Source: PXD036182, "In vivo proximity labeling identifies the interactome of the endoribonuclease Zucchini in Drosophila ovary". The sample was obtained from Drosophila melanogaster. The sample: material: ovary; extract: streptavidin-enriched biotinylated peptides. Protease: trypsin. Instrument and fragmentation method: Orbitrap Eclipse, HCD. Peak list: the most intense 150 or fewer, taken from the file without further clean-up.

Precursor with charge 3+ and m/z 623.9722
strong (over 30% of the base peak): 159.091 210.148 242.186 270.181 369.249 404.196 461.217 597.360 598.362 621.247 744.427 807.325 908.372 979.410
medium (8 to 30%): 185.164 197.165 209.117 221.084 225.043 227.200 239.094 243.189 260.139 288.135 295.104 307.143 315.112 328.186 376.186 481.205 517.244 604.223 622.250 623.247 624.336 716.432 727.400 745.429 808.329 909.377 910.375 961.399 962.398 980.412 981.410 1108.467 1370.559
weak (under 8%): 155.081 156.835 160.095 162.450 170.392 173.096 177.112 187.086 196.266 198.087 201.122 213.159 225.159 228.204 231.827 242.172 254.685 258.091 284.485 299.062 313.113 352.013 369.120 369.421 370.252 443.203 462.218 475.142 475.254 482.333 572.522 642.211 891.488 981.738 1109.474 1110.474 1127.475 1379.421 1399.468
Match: [Carbamidomethyl]-LVVLDFFATWC[Carbamidomethyl]GPC[Carbamidomethyl]K 70%
Labelled peaks: int GP 155.081 | immonium W 159.091 | immonium W isotope 160.095 | int VL-CO 185.164 | int VL 213.159 | a2 242.186 | a2 isotope 243.189 | int PC[Carbamidomethyl] 258.091 | int TW-CO 260.139 | b2 270.181 | int TW 288.135 | y2 307.143 | int C[Carbamidomethyl]GP 315.112 | int VLD 328.186 | b3 369.249 | b3 isotope 370.252 | int LDF 376.186 | y3 404.196 | y4-H2O 443.203 | y4 461.217 | y4 isotope 462.218 | int C[Carbamidomethyl]GPC[Carbamidomethyl] 475.142 | int VLDF 475.254 | y8-H2O++ 481.205 | b4 482.333 | b5 597.360 | b5 isotope 598.362 | y5-NH3 604.223 | y5 621.247 | y5 isotope 622.250 | a6 716.432 | b6 744.427 | b6 isotope 745.429 | y6 807.325 | y6 isotope 808.329 | b7 891.488 | y7 908.372 | y7 isotope 909.377 | y7 2nd isotope 910.375 | y8-H2O 961.399 | y8-H2O isotope 962.398 | y8 979.410 | y8 isotope 980.412 | y8 2nd isotope 981.410 | y9-H2O 1108.467 | y9-H2O isotope 1109.474 | y9-H2O 2nd isotope 1110.474 | y11-H2O 1370.559